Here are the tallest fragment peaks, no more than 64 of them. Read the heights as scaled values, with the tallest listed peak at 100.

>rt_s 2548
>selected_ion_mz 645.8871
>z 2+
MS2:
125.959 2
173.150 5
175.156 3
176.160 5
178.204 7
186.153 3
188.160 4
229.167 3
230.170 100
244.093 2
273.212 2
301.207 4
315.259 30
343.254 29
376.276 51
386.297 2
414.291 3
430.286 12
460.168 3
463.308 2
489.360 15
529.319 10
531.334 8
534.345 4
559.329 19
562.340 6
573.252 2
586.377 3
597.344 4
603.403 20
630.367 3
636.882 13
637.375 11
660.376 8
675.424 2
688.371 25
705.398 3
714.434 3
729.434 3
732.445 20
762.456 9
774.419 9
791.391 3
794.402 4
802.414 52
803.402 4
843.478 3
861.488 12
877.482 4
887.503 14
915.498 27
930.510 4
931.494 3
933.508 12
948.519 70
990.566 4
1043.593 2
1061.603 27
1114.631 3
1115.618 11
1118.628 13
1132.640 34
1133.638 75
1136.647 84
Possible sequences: {"[TMT6plex]-ISEENIK[TMT6plex]": "90%"}
Cleavages seen: 6 of 6
Observed mass: 1289.760 Da
Order taken from the database: none
Identified fragments: 230.170 [intact tag], 948.519 [y6+], 802.414 [b5+], 376.276 [y1+], 315.259 [a1+], 343.254 [b1+], 915.498 [b6+], 688.371 [b4+], 603.403 [y3+], 732.445 [y4+], 559.329 [b3+], 489.360 [y2+], 887.503 [a6+], 636.882 [p-H2O++], 430.286 [b2+], 861.488 [y5+], 637.375 [p-NH3++], 774.419 [a5+], 531.334 [a3+], 660.376 [a4+], 930.510 [y6-H2O+], 586.377 [y3-NH3+], 931.494 [y6-NH3+], 714.434 [y4-H2O+], 843.478 [y5-H2O+], 460.168 [internal SEEN], 244.093 [internal EN]
Likely interfering peptide: [TMT6plex]-ALDTVGEK[TMT6plex] (2+), giving 414.291 [b2+], 529.319 [b3+], 562.340 [y3+], 630.367 [b4+], 729.434 [b5+], 762.456 [y5+], 877.482 [y6+], 990.566 [y7+]

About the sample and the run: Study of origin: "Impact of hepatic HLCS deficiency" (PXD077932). Taxon: Mus musculus. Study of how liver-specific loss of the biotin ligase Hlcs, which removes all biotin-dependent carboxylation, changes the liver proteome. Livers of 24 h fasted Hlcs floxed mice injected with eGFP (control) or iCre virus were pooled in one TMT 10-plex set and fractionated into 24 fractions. Conditions of this sample: run type: fraction series; material: liver; genotype: Hlcs floxed; time: 24 h fasted; tmt mix: eGFP-injected control and iCre-injected Hlcs liver knockout; fraction: 13. Proteins were digested with trypsin. Setup: Orbitrap Fusion Lumos, HCD.